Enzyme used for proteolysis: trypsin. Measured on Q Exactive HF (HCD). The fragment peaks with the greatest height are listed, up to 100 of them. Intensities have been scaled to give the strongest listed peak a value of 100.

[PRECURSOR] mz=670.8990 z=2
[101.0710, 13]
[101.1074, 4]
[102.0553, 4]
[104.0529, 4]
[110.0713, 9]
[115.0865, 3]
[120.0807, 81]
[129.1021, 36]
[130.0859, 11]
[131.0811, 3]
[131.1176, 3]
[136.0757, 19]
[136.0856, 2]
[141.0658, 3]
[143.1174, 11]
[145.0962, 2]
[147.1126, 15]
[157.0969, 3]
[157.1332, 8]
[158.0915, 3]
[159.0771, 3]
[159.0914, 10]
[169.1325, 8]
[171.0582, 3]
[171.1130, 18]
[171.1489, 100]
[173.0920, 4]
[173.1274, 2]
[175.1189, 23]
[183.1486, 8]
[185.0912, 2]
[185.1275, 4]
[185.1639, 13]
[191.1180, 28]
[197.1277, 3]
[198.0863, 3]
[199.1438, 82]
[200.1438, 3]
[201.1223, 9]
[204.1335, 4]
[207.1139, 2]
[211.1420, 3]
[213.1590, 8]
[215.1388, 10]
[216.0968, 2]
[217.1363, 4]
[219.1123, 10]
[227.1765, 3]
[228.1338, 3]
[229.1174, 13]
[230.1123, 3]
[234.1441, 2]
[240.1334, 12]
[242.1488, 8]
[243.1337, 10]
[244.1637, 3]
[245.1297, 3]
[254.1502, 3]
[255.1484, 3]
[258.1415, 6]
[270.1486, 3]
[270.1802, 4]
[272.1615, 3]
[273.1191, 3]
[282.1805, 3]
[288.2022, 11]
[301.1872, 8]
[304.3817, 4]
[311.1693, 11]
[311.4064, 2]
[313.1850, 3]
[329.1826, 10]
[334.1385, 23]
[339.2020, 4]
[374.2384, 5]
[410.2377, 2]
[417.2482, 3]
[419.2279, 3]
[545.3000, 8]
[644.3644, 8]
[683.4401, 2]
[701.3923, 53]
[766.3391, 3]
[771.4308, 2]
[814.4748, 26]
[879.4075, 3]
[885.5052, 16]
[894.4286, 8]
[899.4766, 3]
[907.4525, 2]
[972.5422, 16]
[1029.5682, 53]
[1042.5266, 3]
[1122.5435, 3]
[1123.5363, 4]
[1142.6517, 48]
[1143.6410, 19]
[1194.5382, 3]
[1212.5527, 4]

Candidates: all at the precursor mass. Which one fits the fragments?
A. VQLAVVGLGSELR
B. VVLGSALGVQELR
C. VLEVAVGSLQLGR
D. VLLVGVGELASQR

Chosen: B (VVLGSALGVQELR). b and y ions matched in the spectrum: 4 for A, 12 for B, 2 for C and 2 for D.

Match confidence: 99%
Explained peaks: a2 (171.1489), b2 (199.1438), y10 (1029.5682), y6 (701.3923), y11 (1142.6517), int(GV-CO) (129.1021), y7 (814.4748), y1 (175.1189), int(LG) (171.1130), y9 (972.5422), y8 (885.5052), int(VL-CO) (185.1639), imm. Q (101.0710), int(LG-CO) (143.1174), y2 (288.2022), int(LGSA) (329.1826), int(EL-CO) (215.1388), int(EL) (243.1337), y4 (545.3000), int(VL) (213.1590), y5 (644.3644), int(ALG) (242.1488), int(AL-CO) (157.1332), int(VLG) (270.1802), imm. E (102.0553), int(AL) (185.1275), int(SAL-H2O) (254.1502), int(SA) (159.0771), int(SAL) (272.1615), int(GSA-H2O) (198.0863), int(GV) (157.0969), int(SA-CO) (131.0811), int(VQ) (228.1338), int(SA-H2O) (141.0658), y3 (417.2482), y1-NH3 (158.0915), int(GSA) (216.0968)